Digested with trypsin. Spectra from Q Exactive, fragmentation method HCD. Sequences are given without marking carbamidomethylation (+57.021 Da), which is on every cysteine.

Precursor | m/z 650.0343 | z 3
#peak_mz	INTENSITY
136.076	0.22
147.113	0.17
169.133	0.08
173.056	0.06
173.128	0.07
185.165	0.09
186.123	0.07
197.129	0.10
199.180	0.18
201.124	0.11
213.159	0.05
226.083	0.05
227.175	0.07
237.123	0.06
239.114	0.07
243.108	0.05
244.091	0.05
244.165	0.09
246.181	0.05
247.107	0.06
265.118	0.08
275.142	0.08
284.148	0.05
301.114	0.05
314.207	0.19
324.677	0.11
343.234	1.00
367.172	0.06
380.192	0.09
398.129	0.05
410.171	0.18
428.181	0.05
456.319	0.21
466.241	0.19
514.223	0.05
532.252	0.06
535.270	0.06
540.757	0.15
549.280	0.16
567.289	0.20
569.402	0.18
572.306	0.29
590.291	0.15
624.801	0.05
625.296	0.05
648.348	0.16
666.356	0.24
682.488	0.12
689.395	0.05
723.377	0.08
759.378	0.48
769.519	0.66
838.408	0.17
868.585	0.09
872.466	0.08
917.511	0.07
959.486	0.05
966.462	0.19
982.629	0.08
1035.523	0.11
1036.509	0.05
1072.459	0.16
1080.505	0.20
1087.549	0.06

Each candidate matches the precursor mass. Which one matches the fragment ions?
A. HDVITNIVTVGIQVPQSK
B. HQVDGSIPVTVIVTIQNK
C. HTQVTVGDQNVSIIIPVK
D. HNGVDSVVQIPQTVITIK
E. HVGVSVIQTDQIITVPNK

Option: C; peptide: HTQVTVGDQNVSIIIPVK.

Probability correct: 0.99
Fragment ions: {"343.234": "y(3)", "769.519": "y(7)", "666.356": "b(6)", "456.319": "y(4)", "567.289": "b(5)", "1080.505": "b(10)", "966.462": "b(9)", "314.207": "int(SII)", "466.241": "b(4)", "199.180": "int(II-CO)", "569.402": "y(5)", "147.113": "y(1)", "838.408": "b(8)", "648.348": "b(6)-H2O", "549.280": "b(5)-H2O", "590.291": "b(11)(2+)", "540.757": "b(10)(2+)", "682.488": "y(6)", "324.677": "b(6)-H2O(2+)", "201.124": "int(VT)", "197.129": "int(PV)", "868.585": "y(8)", "723.377": "b(7)", "169.133": "int(PV-CO)", "275.142": "b(5)-H2O(2+)", "982.629": "y(9)", "239.114": "b(2)", "227.175": "int(II)", "173.128": "int(VT-CO)", "173.056": "int(GD)", "367.172": "b(3)", "625.296": "b(12)-NH3(2+)", "284.148": "b(5)(2+)", "301.114": "int(GDQ)", "244.091": "int(DQ)", "243.108": "int(QN)", "624.801": "b(12)-H2O(2+)", "246.181": "y(2)"}
Probable co-eluting peptide: YTYLPFGEGPR (2+), giving b(2) 265.118, b(3) 428.181, y(7) 759.378, y(8) 872.466, y(9) 1035.523